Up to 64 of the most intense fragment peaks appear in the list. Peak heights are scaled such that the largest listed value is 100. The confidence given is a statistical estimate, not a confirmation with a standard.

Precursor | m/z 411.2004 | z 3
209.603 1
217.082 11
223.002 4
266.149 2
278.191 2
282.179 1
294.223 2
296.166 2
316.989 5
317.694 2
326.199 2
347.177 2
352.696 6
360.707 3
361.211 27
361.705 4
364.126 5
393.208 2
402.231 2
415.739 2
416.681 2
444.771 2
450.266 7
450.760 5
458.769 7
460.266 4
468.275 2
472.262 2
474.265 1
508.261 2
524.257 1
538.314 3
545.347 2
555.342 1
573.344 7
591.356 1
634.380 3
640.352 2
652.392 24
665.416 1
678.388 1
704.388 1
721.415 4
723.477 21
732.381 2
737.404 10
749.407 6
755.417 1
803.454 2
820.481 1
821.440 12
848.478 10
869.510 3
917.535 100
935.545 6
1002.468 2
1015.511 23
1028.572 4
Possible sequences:
  SEPVS[Phospho]PPR[Label:13C(6)]DR[Label:13C(6)] 99%
Molecular formula: C35[13C]12H79N16O20P | Theoretical neutral mass: 1230.5797 Da | Precursor mass error: -0.2 ppm | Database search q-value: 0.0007 | Species: Homo sapiens | Neutral mass: 1230.579 Da | Order taken from the database: S1-E2, P3-S5, P7-R8, D9-R10
What each peak is:
209.603 1 unassigned
217.082 11 b2+
223.002 4 unassigned
266.149 2 unassigned
278.191 2 unassigned
282.179 1 unassigned
294.223 2 unassigned
296.166 2 y2+
316.989 5 unassigned
317.694 2 y5-H2O++
326.199 2 unassigned
347.177 2 unassigned
352.696 6 unassigned
360.707 3 unassigned
361.211 27 y6-H3PO4++
361.705 4 unassigned
364.126 5 internal PVS[Phospho]
393.208 2 unassigned
402.231 2 unassigned
415.739 2 unassigned
416.681 2 unassigned
444.771 2 unassigned
450.266 7 unassigned
450.760 5 unassigned
458.769 7 unassigned
460.266 4 unassigned
468.275 2 unassigned
472.262 2 internal PPR[Label:13C(6)]D
474.265 1 unassigned
508.261 2 y8++
524.257 1 unassigned
538.314 3 y4-NH3+
545.347 2 unassigned
555.342 1 y4+
573.344 7 unassigned
591.356 1 unassigned
634.380 3 y5-H2O+
640.352 2 unassigned
652.392 24 y5+
665.416 1 unassigned
678.388 1 unassigned
704.388 1 unassigned
721.415 4 y6-H3PO4+
723.477 21 unassigned
732.381 2 unassigned
737.404 10 unassigned
749.407 6 unassigned
755.417 1 unassigned
803.454 2 unassigned
820.481 1 y7-H3PO4+
821.440 12 unassigned
848.478 10 unassigned
869.510 3 unassigned
917.535 100 y8-H3PO4+
935.545 6 unassigned
1002.468 2 unassigned
1015.511 23 y8+
1028.572 4 unassigned

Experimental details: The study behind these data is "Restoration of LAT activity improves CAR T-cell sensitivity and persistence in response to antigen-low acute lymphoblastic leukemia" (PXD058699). The sample analysed here came from Homo sapiens. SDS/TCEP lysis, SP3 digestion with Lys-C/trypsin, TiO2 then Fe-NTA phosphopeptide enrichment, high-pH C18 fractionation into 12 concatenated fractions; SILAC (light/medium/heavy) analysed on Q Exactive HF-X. Peptides were produced with trypsin as the protease. MS/MS acquired on Q Exactive HF-X. Note that fragments of known charge are reported as if singly charged.